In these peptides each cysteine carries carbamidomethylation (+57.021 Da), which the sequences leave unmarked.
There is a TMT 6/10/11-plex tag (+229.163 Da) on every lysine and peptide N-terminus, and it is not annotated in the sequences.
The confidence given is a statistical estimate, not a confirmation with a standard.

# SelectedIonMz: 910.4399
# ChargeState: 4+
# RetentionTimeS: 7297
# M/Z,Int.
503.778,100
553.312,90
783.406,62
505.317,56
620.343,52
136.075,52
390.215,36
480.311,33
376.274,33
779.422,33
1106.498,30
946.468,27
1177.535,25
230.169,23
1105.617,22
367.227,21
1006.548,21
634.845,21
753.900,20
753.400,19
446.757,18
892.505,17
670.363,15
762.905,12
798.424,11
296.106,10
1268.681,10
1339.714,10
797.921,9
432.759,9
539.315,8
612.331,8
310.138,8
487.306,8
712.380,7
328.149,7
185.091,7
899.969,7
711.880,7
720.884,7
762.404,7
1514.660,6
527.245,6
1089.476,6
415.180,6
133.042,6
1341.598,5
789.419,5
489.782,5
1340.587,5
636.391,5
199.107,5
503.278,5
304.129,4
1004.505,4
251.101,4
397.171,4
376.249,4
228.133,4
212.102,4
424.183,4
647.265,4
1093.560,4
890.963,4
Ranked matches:
- HLPSDINVYATTAANPTESSYACYYDEK	very strong, 99%
Mods: only the fixed ones; Elemental formula: C155[13C]8H242N36[15N]2O54S; Error: +0.5 ppm; Cleavages seen: 18 of 27; Species: Felis catus; Observed mass: 3637.730 Da
Fragment assignments: imm. C(cam) at 133.042, imm. Y at 136.075, internal-PS at 185.091, internal-PT at 199.107, internal-NP at 212.102, internal-IN at 228.133, tag ion at 230.169, internal-SY at 251.101, internal-PTE-H2O at 310.138, internal-PTE at 328.149, b1 at 367.227, y1 at 376.274, b5 2+ at 390.215, internal-PTES at 415.180, b6 2+ at 446.757, b2 at 480.311, y2-H2O at 487.306, b7 2+ at 503.778, y2 at 505.317, internal-PSDIN at 527.245, b8 2+ at 553.312, y3 at 620.343, b9 2+ at 634.845, b10 2+ at 670.363, b11-H2O 2+ at 711.880, b11-H2O 2+ M+1 at 712.380, b11 2+ at 720.884, b12-H2O 2+ at 762.404, b12-H2O 2+ M+1 at 762.905, b5 at 779.422, y4 at 783.406, b13-H2O 2+ at 797.921, b13-H2O 2+ M+1 at 798.424, b6 at 892.505, y5 at 946.468, b7 at 1006.548, y6-NH3 at 1089.476, b8 at 1105.617, y6 at 1106.498, y7 at 1177.535, b9 at 1268.681, b10 at 1339.714, y8 at 1340.587, y8 M+1 at 1341.598, y10 at 1514.660

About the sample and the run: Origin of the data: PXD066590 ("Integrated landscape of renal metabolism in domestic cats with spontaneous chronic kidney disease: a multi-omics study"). Sample origin: Felis catus. The sample: material: kidney cortex. Cleaved with trypsin. Source instrument: Orbitrap Fusion Lumos.